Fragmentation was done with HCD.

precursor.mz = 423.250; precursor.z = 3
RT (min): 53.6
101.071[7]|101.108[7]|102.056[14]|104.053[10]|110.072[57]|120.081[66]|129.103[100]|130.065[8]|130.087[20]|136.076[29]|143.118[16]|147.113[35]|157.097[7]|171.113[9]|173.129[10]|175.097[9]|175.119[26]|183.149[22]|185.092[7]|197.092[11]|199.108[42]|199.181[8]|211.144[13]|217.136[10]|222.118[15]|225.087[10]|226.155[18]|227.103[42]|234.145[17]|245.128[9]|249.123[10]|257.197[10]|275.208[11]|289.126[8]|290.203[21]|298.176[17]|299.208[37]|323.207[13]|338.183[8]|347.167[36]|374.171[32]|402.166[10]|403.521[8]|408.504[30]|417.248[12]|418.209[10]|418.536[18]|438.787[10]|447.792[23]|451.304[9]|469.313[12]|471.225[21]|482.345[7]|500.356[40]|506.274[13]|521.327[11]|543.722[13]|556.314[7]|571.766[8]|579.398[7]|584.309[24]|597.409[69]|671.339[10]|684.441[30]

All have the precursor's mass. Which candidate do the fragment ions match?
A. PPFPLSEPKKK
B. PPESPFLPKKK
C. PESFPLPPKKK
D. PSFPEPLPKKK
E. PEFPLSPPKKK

It's E: PEFPLSPPKKK. b and y ions with a match: 3 for A, 3 for B, 8 for C, 4 for D and 13 for E.

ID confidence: high, 90%
Assigned peaks: 147.11 is y1 | 275.21 is y2 | 500.36 is y4 | 597.41 is y5 | 299.21 is y5 2+ | 684.44 is y6 | 447.79 is y8 2+ | 521.33 is y9 2+ | 227.10 is b2 | 374.17 is b3 | 471.23 is b4 | 584.31 is b5 | 671.34 is b6 | 129.10 is y1-H2O | 130.09 is y1-NH3 | 257.20 is y2-H2O | 482.35 is y4-H2O | 438.79 is y8-H2O 2+ | 199.11 is a2 | 556.31 is a5 | 417.25 is parent-H2O 3+ | 157.10 is int SP-CO | 183.15 is int PL-CO | 185.09 is int SP | 211.14 is int PL | 217.14 is int FP-CO | 226.16 is int PK | 245.13 is int FP | 298.18 is int PLS | 323.21 is int PPK | 451.30 is int PPKK | 101.11 is immonium K | 102.06 is immonium E | 120.08 is immonium F